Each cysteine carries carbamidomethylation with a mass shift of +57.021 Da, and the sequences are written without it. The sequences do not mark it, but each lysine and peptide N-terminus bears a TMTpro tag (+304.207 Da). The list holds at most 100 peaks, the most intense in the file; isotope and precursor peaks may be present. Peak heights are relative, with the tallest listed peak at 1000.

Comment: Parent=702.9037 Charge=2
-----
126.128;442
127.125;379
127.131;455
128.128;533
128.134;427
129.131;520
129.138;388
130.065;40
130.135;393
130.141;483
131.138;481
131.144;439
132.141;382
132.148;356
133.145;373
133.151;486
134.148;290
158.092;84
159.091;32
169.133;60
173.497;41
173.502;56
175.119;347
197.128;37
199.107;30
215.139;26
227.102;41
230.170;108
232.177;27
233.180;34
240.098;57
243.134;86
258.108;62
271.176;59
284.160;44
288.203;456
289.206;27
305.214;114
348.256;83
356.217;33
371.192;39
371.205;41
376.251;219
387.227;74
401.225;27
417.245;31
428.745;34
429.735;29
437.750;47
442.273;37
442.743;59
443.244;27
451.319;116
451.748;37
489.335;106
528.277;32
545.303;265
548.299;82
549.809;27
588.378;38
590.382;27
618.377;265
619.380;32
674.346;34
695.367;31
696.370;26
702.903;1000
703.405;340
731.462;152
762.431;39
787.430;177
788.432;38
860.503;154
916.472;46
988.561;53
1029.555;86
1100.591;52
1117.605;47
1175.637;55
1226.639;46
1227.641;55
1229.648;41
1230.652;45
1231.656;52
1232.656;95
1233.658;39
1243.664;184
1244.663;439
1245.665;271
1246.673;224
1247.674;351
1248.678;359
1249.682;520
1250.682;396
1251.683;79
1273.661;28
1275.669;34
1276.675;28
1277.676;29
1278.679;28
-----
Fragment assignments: y(1) at 175.119 | y(2) at 288.203 | y(3) at 417.245 | y(4) at 545.303 | y(5) at 674.346 | y(6) at 787.430 | y(7) at 916.472 | y(8) at 1029.555 | b(1) at 376.251 | b(2) at 489.335 | b(3) at 618.377 | b(4) at 731.462 | b(5) at 860.503 | b(6) at 988.561 | b(7) at 1117.605 | y(1)-NH3 at 158.092 | y(2)-NH3 at 271.176 | y(4)-NH3 at 528.277 | a(1) at 348.256 | a(3) at 590.382 | p 2+ at 702.903 | LEL internal at 356.217 | LEQ internal at 371.192 | cleaved tag at 305.214 | reporter ion at 126.128 | reporter ion at 127.125 | reporter ion at 127.131 | reporter ion at 128.128 | reporter ion at 128.134 | reporter ion at 129.131 | reporter ion at 129.138 | reporter ion at 130.135 | reporter ion at 130.141 | reporter ion at 131.138 | reporter ion at 131.144 | reporter ion at 132.141 | reporter ion at 132.148 | reporter ion at 133.145 | reporter ion at 133.151 | reporter ion at 134.148 | y(2) isotope at 289.206 | b(3) isotope at 619.380 | p 2+ isotope at 703.405 | y(6) isotope at 788.432
Peptide candidates: {"ALELEQELR": "confident, 99%"}
Mods: only the fixed ones | Elemental formula: C55[13C]7H106N14[15N]2O20 | Monoisotopic mass: 1403.7945 Da | Explained intensity: 69% | Backbone bonds with an ion: 8 of 8 | Protein's organism: Rattus norvegicus | Observed mass: 1403.793 Da

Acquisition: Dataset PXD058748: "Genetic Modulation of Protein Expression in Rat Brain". In terms of species, the sample is from Rattus norvegicus. Sample conditions: material: whole brain. Peptides were generated by digestion with trypsin. Fragmentation by HCD; spectra measured on Orbitrap Fusion.